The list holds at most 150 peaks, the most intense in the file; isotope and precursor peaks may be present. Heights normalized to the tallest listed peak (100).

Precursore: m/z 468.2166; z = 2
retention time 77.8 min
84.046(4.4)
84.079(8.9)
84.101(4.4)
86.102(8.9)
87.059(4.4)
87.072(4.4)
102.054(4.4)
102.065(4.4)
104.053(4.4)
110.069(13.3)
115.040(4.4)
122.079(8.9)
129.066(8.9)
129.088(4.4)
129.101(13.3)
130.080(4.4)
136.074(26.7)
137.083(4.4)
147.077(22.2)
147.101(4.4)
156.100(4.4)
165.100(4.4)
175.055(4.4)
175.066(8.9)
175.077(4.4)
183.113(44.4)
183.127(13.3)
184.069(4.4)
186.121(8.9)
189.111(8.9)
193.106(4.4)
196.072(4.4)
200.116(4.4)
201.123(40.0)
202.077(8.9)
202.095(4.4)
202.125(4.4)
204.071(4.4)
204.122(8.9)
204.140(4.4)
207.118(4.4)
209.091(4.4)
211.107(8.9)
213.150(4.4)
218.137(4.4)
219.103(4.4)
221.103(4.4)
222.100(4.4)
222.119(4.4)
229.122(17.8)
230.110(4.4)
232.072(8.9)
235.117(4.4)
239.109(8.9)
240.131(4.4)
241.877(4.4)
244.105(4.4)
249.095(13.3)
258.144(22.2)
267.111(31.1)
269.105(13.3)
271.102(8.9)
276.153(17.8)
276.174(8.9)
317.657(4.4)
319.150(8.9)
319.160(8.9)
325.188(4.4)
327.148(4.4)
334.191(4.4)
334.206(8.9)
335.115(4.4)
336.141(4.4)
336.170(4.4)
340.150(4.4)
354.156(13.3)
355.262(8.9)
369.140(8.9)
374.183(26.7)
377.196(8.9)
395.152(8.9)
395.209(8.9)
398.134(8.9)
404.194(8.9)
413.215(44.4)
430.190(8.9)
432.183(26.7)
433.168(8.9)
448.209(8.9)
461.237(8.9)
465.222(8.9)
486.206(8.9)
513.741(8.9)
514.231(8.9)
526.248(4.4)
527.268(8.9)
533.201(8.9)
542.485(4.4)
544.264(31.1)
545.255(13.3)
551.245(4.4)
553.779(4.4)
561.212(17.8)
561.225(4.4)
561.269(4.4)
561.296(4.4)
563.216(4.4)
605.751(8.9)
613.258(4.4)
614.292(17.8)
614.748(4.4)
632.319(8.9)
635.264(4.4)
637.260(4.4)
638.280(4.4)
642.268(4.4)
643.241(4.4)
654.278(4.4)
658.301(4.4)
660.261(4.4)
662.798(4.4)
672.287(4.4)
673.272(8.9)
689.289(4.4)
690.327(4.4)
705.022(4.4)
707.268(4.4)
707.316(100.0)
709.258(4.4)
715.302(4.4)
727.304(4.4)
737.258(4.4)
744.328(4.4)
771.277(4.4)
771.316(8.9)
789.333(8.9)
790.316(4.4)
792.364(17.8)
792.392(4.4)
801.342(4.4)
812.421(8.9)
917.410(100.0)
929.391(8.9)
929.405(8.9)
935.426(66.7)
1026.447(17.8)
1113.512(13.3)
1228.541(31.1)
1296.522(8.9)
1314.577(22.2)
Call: EVYMHEK 0.99
Elemental formula: C41H62N10O13S
Calculated monoisotopic mass: 934.4219 Da
Stretches of unproven order: E1-V2
Peak labels:
y2 +EK	276.153
y3 +H	413.215
y4 +M	544.264
y5 +Y	707.316
y5^2+	354.156
b2 +EV	229.122
b5 +YMH	660.261
b6 +E	789.333
b6^2+	395.152
y1-18	129.101
y2-18	258.144
y3-18	395.209
y4-18	526.248
y5-18	689.289
b2-18	211.107
b3-18	374.183
b5-18	642.268
b6-18	771.316
a1	102.054
a2	201.123
precursor	935.426
int(YMHE)	561.212
immonium E-18	84.046
immonium K-17	84.079
immonium M	104.053
immonium H	110.069
immonium Y	136.074
a2 13C	202.125

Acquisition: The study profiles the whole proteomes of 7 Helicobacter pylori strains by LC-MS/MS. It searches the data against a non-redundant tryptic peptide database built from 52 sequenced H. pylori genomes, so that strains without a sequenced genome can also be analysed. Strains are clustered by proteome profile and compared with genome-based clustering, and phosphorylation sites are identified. Sample details: organism: Helicobacter pylori. Protease for the digest: trypsin.